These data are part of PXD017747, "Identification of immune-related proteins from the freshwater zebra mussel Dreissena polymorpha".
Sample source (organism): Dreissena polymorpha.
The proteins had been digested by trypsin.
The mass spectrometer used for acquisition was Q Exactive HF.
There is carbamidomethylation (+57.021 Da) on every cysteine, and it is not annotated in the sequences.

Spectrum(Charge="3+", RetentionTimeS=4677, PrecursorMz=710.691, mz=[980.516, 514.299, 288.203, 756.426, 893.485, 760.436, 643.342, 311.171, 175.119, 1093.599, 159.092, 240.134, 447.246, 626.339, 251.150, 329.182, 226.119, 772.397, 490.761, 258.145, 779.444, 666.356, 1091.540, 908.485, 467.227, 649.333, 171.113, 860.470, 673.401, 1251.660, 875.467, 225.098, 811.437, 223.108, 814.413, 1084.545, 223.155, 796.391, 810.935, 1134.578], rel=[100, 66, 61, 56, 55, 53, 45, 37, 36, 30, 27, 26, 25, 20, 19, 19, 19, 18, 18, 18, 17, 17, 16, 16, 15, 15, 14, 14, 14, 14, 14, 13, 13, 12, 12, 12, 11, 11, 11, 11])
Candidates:
#1 HLSEISFPQTDDPVELFR	0.90
Modifications: none
Monoisotopic mass: 2129.0429 Da
Bonds covered: 7 of 17
Source protein: MIF4G domain-containing protein (DPMN_091573, A0A9D4L1U4)
Location: 80-97
Neutral mass: 2129.051 Da
Matched peaks:
| m/z | ion |
|---|---|
| 175.119 | y_1 |
| 223.155 | a_2 |
| 251.150 | b_2 |
| 467.227 | b_4 |
| 649.333 | b_6-H2O |
| 760.436 | y_6 |
| 814.413 | b_7 |
| 875.467 | y_7 |
| 1091.540 | y_9 |